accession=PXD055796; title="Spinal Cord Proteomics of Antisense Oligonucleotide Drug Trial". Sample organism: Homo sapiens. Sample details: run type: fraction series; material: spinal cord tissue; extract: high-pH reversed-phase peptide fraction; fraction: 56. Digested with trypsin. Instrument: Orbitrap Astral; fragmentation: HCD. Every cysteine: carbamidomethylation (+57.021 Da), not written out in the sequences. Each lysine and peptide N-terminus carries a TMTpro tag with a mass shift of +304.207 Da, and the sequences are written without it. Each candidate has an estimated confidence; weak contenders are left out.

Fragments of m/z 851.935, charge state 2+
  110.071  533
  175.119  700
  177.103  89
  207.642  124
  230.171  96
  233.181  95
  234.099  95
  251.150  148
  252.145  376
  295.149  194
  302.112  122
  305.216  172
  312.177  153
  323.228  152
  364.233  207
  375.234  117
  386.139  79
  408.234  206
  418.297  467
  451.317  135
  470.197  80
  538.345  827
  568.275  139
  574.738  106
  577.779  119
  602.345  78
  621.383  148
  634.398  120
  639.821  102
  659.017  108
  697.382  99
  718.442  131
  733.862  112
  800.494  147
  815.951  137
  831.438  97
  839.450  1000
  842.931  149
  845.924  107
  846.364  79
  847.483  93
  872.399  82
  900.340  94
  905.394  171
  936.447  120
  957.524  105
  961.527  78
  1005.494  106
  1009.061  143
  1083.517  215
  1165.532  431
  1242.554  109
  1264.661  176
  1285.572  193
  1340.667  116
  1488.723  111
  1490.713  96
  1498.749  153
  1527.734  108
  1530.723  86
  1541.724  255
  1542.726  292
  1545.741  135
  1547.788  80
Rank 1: ISDEDWDIIHR (confidence 99%)
Protein's organism: Homo sapiens
Labelled peaks: 839.450 is y6 | 538.345 is y4 | 175.119 is y1 | 110.071 is imm. H | 418.297 is b1 | 1165.532 is b7 | 1083.517 is y8 | 364.233 is int. IIH | 408.234 is y3-NH3 | 295.149 is y2-NH3 | 1285.572 is y10 | 312.177 is y2 | 842.931 is precursor-H2O^2 | 251.150 is int. IH | 302.112 is int. DW | 602.345 is b3-H2O